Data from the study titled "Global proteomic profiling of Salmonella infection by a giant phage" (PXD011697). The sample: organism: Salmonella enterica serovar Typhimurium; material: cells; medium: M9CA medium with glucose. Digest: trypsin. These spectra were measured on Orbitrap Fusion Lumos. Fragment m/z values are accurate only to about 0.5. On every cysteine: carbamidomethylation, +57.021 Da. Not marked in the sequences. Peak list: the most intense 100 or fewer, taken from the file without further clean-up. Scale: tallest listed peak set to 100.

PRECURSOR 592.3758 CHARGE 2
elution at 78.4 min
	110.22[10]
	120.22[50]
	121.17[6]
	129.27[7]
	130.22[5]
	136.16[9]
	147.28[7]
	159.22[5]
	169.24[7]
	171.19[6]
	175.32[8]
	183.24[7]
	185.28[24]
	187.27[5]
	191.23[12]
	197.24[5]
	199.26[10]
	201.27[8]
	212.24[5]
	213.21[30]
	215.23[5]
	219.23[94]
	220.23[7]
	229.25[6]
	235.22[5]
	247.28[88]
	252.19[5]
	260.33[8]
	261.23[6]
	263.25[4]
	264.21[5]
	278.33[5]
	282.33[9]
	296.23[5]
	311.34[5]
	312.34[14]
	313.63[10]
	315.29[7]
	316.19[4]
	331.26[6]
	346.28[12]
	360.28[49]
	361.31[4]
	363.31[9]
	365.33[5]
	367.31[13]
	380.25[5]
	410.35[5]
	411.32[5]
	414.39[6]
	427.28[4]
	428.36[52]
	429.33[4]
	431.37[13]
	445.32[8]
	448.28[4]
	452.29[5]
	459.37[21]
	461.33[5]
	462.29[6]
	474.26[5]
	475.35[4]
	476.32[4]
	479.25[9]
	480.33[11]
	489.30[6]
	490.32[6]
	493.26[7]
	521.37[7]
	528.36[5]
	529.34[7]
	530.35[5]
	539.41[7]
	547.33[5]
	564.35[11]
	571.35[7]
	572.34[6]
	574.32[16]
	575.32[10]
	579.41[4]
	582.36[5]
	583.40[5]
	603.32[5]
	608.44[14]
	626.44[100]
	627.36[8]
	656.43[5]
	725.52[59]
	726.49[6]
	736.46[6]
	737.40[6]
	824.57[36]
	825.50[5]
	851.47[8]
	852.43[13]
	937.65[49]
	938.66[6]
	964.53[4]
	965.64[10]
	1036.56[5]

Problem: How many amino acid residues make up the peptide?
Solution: A total of 11 residues.

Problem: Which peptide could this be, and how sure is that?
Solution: FVLVVPTPAIK [almost certain]

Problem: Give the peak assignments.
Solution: y1 (147.28); a2 (219.23); b2-H2O (229.25); b2 (247.28); y2 (260.33); y6++ (313.63); y3 (331.26); b3 (360.28); b3 13C (361.31); y7++ (363.31); y4-H2O (410.35); y4-NH3 (411.32); y4 (428.36); y4 13C (429.33); a4 (431.37); b4 (459.37); y5 (529.34); y6-H2O (608.44); y6 (626.44); y6 13C (627.36); y7 (725.52); y7 13C (726.49); y8 (824.57); y8 13C (825.50); y9 (937.65); y9 13C (938.66)

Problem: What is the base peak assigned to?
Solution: The peak at m/z 626.44 is the ion y6, which here means the last 6 residues (PTPAIK), charge 1+.

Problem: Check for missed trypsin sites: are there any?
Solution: Missed sites: 0.

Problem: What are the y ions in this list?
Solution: y1, y2, y3, y4, y5, y6, y7, y8 and y9.